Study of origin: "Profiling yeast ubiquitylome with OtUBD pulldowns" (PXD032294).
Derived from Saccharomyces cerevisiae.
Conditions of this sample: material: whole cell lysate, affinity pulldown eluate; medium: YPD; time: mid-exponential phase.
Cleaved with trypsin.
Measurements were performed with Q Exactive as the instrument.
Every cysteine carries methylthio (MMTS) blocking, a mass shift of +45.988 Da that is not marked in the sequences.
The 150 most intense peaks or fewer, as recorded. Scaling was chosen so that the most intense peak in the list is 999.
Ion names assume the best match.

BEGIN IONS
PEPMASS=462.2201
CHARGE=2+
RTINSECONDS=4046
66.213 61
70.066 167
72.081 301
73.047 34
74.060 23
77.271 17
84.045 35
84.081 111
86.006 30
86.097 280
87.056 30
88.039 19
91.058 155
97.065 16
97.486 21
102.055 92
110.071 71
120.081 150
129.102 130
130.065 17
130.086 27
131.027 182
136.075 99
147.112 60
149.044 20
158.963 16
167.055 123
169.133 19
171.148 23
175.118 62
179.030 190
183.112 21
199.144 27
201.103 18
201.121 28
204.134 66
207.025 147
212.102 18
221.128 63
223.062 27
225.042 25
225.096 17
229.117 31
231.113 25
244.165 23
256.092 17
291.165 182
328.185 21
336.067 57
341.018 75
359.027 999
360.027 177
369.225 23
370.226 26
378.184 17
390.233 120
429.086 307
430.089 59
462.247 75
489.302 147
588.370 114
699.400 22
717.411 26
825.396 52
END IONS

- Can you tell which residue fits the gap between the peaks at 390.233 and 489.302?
  It works out to 99.069, which fits valine (V) (residue mass 99.068).

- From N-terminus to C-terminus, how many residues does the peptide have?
  The peptide has 9 residues.

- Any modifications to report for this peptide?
  No modification to report.

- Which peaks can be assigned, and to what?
  y1 +K (147.112) | y2 +G (204.134) | y3 +S (291.165) | y4 +V (390.233) | y5 +V (489.302) | y6 +V (588.370) | y7 +E (717.411) | b2 +GC (207.025) | b3 +E (336.067) | y1-18 (129.102) | y1-17 (130.086) | y7-18 (699.400) | a2 (179.030) | EVV internal (328.185) | Imm-V (72.081) | Imm-E-18 (84.045) | Imm-K-17 (84.081) | Imm-E (102.055)

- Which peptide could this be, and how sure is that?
  GCEVVVSGK (almost certain, 99%)